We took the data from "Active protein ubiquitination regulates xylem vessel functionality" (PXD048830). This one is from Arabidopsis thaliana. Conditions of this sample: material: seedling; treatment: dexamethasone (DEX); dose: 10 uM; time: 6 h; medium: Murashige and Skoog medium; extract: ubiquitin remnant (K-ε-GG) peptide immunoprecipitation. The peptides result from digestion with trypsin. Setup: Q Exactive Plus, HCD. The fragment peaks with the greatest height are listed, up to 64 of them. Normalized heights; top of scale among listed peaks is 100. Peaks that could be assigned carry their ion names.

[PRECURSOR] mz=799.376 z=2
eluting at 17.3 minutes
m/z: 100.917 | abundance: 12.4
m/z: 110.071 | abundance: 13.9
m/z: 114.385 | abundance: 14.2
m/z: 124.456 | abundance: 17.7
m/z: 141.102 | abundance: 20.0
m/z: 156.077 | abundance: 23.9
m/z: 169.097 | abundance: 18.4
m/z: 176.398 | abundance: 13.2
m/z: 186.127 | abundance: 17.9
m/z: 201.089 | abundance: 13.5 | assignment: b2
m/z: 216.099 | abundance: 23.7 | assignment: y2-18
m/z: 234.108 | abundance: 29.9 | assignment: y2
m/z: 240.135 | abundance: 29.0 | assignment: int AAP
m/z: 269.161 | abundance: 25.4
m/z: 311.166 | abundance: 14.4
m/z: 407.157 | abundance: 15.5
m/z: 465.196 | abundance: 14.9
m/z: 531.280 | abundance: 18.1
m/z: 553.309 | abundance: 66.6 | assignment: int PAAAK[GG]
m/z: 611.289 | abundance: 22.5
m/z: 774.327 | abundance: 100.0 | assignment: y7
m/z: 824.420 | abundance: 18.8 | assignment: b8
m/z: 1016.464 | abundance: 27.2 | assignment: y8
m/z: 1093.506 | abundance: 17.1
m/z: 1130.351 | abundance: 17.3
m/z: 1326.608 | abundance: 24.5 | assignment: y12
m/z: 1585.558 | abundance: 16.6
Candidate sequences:
  EAAPAAAK[GG]PADEQQS (90%)
Elemental formula: C65H104N20O27 | Intensity explained: 52% | Bonds covered: 5 of 14 | Measured neutral mass: 1596.737 Da